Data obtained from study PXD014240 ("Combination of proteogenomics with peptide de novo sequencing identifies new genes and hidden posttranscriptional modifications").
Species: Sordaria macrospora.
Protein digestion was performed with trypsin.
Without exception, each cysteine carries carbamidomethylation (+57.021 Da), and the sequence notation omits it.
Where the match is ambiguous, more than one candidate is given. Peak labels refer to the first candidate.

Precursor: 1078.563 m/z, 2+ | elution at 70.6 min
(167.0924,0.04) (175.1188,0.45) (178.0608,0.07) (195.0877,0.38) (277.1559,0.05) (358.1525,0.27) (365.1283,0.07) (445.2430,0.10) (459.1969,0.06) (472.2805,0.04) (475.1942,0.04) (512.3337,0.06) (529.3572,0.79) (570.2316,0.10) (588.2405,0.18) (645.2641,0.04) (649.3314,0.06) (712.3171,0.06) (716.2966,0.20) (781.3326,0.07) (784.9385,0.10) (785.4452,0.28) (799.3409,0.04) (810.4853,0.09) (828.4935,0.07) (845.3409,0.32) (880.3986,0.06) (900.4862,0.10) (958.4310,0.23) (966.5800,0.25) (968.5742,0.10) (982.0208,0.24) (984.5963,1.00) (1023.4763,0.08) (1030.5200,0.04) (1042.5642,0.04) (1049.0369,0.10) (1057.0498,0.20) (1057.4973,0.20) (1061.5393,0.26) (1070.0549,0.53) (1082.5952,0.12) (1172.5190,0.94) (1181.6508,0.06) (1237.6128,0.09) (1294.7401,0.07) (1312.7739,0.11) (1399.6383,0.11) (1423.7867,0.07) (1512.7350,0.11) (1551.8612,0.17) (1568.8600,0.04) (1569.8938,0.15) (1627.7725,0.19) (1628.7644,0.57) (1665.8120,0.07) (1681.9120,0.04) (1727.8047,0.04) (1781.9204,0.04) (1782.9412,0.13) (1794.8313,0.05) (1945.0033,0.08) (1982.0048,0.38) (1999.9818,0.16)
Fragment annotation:
y1 175.1188
y4 529.3572
y8 984.5963
y14 1568.8600
y14^2+ 784.9385
b2 195.0877
b3 358.1525
b4 459.1969
b5 588.2405
b6 645.2641
b7 716.2966
b8 845.3409
b9 958.4310
b10 1057.4973
b11 1172.5190
b13 1399.6383
b14 1512.7350
b15 1627.7725
b18 1982.0048
y4-17 512.3337
y8-18 966.5800
y9-17 1082.5952
y10-17 1181.6508
y11-17 1294.7401
y12-17 1423.7867
y14-17 1551.8612
y16-17 1781.9204
y17-17 1945.0033
b5-18 570.2316
a2 167.0924
p-17^2+ 1070.0549
First choice: GHYTEGAELVDQVLDVVRR
Estimated probability: 0.99
Lower-ranked matches: n/a
PTMs: none; Share of listed intensity explained: 67%; Cleavages seen: 14 of 18; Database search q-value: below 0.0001; Measured neutral mass: 2155.111 Da